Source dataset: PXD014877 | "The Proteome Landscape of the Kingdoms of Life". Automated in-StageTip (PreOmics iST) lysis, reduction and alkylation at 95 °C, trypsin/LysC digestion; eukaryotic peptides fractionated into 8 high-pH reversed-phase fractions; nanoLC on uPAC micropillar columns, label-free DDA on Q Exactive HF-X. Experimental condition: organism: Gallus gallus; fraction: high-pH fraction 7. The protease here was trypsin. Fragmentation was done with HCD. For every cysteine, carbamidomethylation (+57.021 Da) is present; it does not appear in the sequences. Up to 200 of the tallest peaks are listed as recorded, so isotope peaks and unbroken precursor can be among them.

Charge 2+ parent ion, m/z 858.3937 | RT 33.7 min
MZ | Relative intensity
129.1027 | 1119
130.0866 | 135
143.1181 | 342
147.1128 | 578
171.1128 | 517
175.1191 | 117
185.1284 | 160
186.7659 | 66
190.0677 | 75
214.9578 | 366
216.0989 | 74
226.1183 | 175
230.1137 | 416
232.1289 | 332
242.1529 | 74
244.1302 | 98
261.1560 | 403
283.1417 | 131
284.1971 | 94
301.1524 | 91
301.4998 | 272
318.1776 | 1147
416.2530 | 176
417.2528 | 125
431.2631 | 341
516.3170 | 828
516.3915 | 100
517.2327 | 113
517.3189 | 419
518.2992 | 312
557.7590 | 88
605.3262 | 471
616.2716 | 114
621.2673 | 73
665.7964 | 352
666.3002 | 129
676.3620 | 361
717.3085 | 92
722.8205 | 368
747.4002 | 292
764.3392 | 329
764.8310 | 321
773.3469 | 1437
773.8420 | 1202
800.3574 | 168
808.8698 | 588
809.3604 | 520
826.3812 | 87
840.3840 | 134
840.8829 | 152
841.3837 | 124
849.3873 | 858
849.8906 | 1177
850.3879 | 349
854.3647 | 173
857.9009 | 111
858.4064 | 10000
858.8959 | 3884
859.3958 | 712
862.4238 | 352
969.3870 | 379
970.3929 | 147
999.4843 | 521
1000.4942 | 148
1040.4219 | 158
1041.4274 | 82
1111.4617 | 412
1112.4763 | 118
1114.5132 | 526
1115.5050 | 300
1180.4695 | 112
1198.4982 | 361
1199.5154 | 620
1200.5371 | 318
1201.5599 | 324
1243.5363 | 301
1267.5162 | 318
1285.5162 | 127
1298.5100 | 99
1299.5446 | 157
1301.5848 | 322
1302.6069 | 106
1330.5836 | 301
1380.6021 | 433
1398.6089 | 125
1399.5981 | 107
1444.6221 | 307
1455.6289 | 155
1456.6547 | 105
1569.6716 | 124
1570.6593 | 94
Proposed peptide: VATNSEDHDAASSIGNK (near certain)
Theoretical neutral mass: 1714.7758 Da; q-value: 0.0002; Order not fixed by the main ion series: none
Labelled peaks: 147.1128 y1, 261.1560 y2, 318.1776 y3, 431.2631 y4, 518.2992 y5, 605.3262 y6, 676.3620 y7, 747.4002 y8, 862.4238 y9, 999.4843 y10, 1114.5132 y11, 557.7590 y11^2, 1243.5363 y12, 1330.5836 y13, 665.7964 y13^2, 1444.6221 y14, 722.8205 y14^2, 773.3469 y15^2, 808.8698 y16^2, 171.1128 b2, 717.3085 b7, 854.3647 b8, 969.3870 b9, 1040.4219 b10, 1111.4617 b11, 1198.4982 b12, 1285.5162 b13, 1398.6089 b14, 1455.6289 b15, 1569.6716 b16, 129.1027 y1-H2O, 130.0866 y1-NH3, 244.1302 y2-NH3, 301.1524 y3-NH3, 764.3392 y15-H2O^2, 764.8310 y15-NH3^2, 800.3574 y16-NH3^2, 1180.4695 b12-H2O, 1267.5162 b13-H2O, 1380.6021 b14-H2O, 143.1181 a2, 849.3873 parent-H2O^2, 849.8906 parent-NH3^2, 216.0989 internal TN, 230.1137 internal AAS, 666.3002 y13^2+i, 773.8420 y15^2+i, 850.3879 parent-NH3^2+i, 970.3929 b9+i, 1000.4942 y10+i, 1041.4274 b10+i